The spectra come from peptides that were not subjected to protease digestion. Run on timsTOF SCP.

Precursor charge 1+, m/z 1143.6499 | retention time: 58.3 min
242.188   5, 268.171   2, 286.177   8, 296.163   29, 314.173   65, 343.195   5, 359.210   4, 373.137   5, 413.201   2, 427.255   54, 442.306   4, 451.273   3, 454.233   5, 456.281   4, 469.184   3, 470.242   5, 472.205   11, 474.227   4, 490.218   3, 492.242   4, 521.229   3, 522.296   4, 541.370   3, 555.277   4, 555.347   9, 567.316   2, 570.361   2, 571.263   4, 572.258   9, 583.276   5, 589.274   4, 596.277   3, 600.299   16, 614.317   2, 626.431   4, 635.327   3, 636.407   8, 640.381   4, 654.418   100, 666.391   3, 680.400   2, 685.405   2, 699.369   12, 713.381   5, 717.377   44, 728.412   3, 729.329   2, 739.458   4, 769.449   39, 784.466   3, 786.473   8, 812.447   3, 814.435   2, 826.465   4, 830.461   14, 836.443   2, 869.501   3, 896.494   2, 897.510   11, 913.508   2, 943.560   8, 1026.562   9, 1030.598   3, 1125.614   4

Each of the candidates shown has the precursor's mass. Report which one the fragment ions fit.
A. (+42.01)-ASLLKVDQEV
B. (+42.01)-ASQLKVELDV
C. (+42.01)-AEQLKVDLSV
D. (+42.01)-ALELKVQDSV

It is A, (+42.01)-ASLLKVDQEV. Count the b and y ions that match: 13 for A, 3 for B, 2 for C and 2 for D.

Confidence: 0.90
Fragment matches: 490.218 y4, 589.274 y5, 717.377 y6, 830.461 y7, 943.560 y8, 1030.598 y9, 314.173 b3, 427.255 b4, 555.347 b5, 654.418 b6, 769.449 b7, 897.510 b8, 1026.562 b9, 472.205 y4-18, 571.263 y5-18, 572.258 y5-17, 699.369 y6-18, 812.447 y7-18, 636.407 b6-18, 286.177 a3, 626.431 a6, 869.501 a8, 1125.614 prec-18, 242.188 LK internal, 343.195 KVD internal, 373.137 DQE internal, 442.306 SLLK internal, 456.281 LKVD internal